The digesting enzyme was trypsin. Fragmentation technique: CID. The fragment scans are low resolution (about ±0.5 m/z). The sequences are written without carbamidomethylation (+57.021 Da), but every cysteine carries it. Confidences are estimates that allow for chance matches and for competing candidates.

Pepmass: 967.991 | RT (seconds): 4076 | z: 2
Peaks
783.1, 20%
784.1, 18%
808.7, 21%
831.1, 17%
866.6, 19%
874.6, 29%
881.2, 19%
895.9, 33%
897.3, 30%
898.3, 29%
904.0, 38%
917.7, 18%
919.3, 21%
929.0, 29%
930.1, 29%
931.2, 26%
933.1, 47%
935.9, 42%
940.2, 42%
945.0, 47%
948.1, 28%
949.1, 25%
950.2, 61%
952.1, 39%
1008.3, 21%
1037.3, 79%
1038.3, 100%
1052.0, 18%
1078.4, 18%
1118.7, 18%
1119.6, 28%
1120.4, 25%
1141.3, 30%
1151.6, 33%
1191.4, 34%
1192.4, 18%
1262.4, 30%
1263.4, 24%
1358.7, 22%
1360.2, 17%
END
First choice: SVMLQ[Deamidated]IAATELEKEESR
Probability correct: 15%
Not ruled out: SVMLQIAATELEKEESR at M+1 15%
Neutral mass: 1933.967 Da
Fragment assignments (top candidate): y10 at 1191.4, y10 isotope at 1192.4, y11 at 1262.4, y11 isotope at 1263.4